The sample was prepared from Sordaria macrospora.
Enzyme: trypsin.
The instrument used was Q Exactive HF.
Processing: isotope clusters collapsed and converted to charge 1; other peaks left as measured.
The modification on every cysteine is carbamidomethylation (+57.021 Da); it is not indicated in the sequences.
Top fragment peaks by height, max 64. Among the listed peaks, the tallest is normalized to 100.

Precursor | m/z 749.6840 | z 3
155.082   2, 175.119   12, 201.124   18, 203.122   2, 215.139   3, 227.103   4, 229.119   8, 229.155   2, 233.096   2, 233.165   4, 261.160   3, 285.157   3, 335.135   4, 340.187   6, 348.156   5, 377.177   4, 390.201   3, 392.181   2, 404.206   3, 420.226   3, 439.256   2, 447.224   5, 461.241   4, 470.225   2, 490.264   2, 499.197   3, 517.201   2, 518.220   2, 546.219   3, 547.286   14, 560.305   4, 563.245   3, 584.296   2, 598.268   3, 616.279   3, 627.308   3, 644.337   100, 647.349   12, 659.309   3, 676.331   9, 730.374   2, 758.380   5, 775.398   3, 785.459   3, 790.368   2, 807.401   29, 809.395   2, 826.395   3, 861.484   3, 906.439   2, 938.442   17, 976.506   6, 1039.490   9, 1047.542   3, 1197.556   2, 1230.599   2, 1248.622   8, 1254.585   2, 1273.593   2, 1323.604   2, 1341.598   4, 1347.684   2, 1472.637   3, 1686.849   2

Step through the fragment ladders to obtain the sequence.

Given a precursor m/z of 749.6840 and a charge of 3+, the neutral mass equals 2246.030 Da.

The y ions, taken from the C-terminus, build up from water plus a proton (19.018):
y1 175.119: +156.101 = R
y3 377.177: +202.058 = a mass that would fit A + M, or D + S
y4 490.264: +113.087 = L/I
y5 547.286: +57.022 = G
y6 644.337: +97.051 = P
y7 807.401: +163.064 = Y
y8 938.442: +131.041 = M
y9 1039.490: +101.048 = T
y11 1197.556: +158.066 = a mass that would fit A + S, or G + T
y12 1254.585: +57.029 = G
y13 1341.598: +87.013 = S
y14 1472.637: +131.039 = M
From the final y ion to the whole peptide (MH+): 774.40 = residues not identified by this step

b ions, from the N-terminus, starting at a proton (1.007):
b2 229.119: +228.112 = a mass that would fit D + L/I, or E + V, or M + P
b3 392.181: +163.062 = Y
b5 563.245: +171.064 = a mass that would fit G + N
b6 676.331: +113.086 = L/I
b7 775.398: +99.067 = V
b8 906.439: +131.041 = M

That gives <gap 228.112>Y<gap 171.064>LVMSG<gap 158.066>TMYPGL<gap 202.058>R; these steps do not settle the rest. L is written for L/I.

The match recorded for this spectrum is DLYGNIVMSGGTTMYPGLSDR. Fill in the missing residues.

DL weighs 228.111, for the gap of 228.112.
GN weighs 171.064, for the gap of 171.064.
GT weighs 158.069, for the gap of 158.066.
SD weighs 202.059, for the gap of 202.058.
Total: 2246.035 Da calculated, 2246.030 Da from the precursor.

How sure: very high
Peak assignments: y1 (175.119); y3 (377.177); y4 (490.264); y5 (547.286); y6 (644.337); y7 (807.401); y7^2+ (404.206); y8 (938.442); y9 (1039.490); y11 (1197.556); y12 (1254.585); y13 (1341.598); y14 (1472.637); b2 (229.119); b3 (392.181); b5 (563.245); b6 (676.331); b7 (775.398); b8 (906.439); y6-NH3 (627.308); y7-NH3 (790.368); y13-H2O (1323.604); b5-NH3 (546.219); b6-NH3 (659.309); b7-NH3 (758.380); a2 (201.124); internal PG (155.082); internal TM (233.096); internal GNI (285.157); internal YGN (335.135); internal PGLSD (470.225)